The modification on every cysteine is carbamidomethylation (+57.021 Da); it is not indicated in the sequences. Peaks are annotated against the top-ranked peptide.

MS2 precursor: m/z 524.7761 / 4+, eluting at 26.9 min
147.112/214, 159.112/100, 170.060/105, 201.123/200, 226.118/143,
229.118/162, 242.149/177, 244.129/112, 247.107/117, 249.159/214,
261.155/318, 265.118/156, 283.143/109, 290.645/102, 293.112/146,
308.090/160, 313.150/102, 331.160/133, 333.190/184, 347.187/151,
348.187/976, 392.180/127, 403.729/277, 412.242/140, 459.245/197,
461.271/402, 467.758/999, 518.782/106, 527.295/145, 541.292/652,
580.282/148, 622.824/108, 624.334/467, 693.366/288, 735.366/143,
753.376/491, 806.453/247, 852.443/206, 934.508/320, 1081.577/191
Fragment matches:
- y1 +K, 147.112
- y2 +N, 261.155
- y3 +S, 348.187
- y4 +I, 461.271
- y5 +Y, 624.334
- y6 +E, 753.376
- y7 +V, 852.443
- b5, 580.282
- b5 2+, 290.645
- b6 +I, 693.366
- b6 2+, 347.187
- b7 +I, 806.453
- b7 2+, 403.729
- b8 +Q, 934.508
- b8 2+, 467.758
- b9 +F, 1081.577
- b9 2+, 541.292
- b10 2+ +Y, 622.824
- y2-NH3, 244.129
- y3-NH3, 331.160
- y6-H2O, 735.366
- b8-NH3 2+, 459.245
- int IS, 201.123
- int VE, 229.118
- int QI, 242.149
- int EY-CO, 265.118
- int EY, 293.112
- int YVE, 392.180
Putative IDs:
1. KGEHQIIQFYVEYISNK (confident)
Modified residues: none | Molecular formula: C97H146N24O28 | Calculated mass: 2095.0738 Da | Mass error: +0.7 ppm | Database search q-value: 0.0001 | From protein: Peptidase M16 domain protein (Cthe_0986, A3DE39) | Position in protein: 89-105 | Protein's organism: Acetivibrio thermocellus | Precursor neutral mass: 2095.075 Da

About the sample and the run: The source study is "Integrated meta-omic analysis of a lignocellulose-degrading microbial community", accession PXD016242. Experimental condition: organism: SEM1b microbial consortium (Ruminiclostridium thermocellum, Coprothermobacter proteolyticus, Methanothermobacter thermautotrophicus and others); material: cells from culture; medium: spruce cellulose medium; time: 18 h. The protease used was trypsin. The spectra come from Q Exactive, and fragmentation was by HCD.